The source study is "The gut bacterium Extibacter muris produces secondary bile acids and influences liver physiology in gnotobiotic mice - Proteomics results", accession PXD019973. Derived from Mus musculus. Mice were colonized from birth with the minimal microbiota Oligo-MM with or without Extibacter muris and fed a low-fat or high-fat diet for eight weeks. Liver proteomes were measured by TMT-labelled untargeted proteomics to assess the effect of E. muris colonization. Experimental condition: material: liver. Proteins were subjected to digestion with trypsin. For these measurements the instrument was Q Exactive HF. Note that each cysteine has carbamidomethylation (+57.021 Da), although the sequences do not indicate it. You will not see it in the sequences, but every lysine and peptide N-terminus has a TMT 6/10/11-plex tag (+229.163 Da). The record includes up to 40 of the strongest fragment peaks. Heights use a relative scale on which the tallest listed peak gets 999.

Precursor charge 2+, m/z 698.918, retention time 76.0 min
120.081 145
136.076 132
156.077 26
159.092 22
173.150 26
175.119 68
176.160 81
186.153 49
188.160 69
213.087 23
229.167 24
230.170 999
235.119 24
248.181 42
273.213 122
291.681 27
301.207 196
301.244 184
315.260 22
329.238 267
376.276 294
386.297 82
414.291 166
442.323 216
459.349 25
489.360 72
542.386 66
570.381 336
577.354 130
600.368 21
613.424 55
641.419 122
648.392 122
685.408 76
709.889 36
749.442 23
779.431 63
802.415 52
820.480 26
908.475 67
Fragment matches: y1+ +K at 376.276, y2+ +I at 489.360, y4+ +ME at 749.442, y5+ +A at 820.480, b1+ +A at 301.207, b2+ +L at 414.291, b3+ +Y at 577.354, b4+ +A at 648.392, b5+ +M at 779.431, b6+ +E at 908.475, a1+ at 273.213, a2+ at 386.297, imm Y at 136.076, cleaved tag at 230.170
Call: ALYAMEIK, high
Modifications: only the fixed ones; Molecular formula: C59[13C]8H111N11[15N]2O16S; Calculated mass: 1395.8202 Da; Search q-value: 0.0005; Residues whose order the peaks leave open: none